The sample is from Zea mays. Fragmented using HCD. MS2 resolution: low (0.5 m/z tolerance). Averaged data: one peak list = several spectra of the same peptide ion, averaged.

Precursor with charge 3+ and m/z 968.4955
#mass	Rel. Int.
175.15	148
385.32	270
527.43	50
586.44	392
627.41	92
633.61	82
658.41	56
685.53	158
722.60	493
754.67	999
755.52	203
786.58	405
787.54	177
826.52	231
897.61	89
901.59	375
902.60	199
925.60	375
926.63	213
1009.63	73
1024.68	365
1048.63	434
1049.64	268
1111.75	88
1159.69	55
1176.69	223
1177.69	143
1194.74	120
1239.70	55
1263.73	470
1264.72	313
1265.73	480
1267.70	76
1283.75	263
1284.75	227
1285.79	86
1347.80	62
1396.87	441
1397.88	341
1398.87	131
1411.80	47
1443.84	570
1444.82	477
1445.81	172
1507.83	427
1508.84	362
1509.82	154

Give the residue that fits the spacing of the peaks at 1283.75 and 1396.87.
The gap amounts to 113.12; the matching residue is leucine or isoleucine (L/I) at residue mass 113.08.

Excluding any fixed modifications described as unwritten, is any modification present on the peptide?
Yes, the following: oxidation on M15.

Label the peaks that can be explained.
{"175.15": "y1", "385.32": "y3", "586.44": "y5", "633.61": "b12-H2O^2+", "685.53": "y6", "754.67": "y13^2+", "786.58": "y7", "787.54": "y7 13C", "826.52": "b7", "901.59": "y8", "902.60": "y8 13C", "925.60": "b8", "926.63": "b8 13C", "1024.68": "b9", "1048.63": "y9", "1049.64": "y9 13C", "1111.75": "b10", "1176.69": "y10", "1177.69": "y10 13C", "1263.73": "y11", "1264.72": "y11 13C", "1265.73": "b12-H2O", "1283.75": "b12", "1284.75": "b12 13C", "1396.87": "b13", "1397.88": "b13 13C", "1507.83": "y13", "1508.84": "y13 13C"}

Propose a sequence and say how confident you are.
NALVQYHVVSTAIPM[Oxidation]SQFDTVSNPLR 99%

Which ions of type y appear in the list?
y1, y3, y5, y6, y7, y8, y9, y10, y11 and y13.